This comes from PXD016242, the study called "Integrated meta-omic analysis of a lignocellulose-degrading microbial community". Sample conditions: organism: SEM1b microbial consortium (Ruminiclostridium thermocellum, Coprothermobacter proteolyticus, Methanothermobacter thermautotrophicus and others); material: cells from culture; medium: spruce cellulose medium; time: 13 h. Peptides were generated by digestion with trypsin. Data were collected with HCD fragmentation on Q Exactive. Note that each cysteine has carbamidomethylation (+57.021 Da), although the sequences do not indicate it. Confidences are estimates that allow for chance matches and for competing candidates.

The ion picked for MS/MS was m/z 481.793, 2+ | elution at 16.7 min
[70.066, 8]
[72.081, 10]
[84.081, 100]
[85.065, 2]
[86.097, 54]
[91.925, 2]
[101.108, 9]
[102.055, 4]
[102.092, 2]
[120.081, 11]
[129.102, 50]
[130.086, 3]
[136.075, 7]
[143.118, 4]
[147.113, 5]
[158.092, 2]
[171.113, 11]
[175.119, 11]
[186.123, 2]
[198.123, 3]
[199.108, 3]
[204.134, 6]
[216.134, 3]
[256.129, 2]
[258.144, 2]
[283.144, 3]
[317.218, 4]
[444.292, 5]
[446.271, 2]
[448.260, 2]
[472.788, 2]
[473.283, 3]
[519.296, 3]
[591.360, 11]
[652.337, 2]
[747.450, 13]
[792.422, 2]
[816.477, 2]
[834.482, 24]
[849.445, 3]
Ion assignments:
| m/z | ion |
|---|---|
| 175.119 | y1 |
| 444.292 | y4 |
| 591.360 | y5 |
| 747.450 | y7 |
| 834.482 | y8 |
| 216.134 | b2 |
| 519.296 | b5 |
| 158.092 | y1-NH3 |
| 816.477 | y8-H2O |
| 198.123 | b2-H2O |
| 199.108 | b2-NH3 |
| 256.129 | b3-NH3 |
| 101.108 | a1 |
| 472.788 | prec-H2O++ |
| 473.283 | prec-NH3++ |
| 143.118 | int(GL-CO) |
| 171.113 | int(GL) |
| 72.081 | immonium V |
| 84.081 | immonium K-NH3 |
| 86.097 | immonium L/I |
| 120.081 | immonium F |
Putative peptide: KSGVFGLVR
Reliability: 0.99
PTMs: none | Chemical formula: C44H75N13O11 | Calculated monoisotopic mass: 961.5709 Da | Species: Coprothermobacter proteolyticus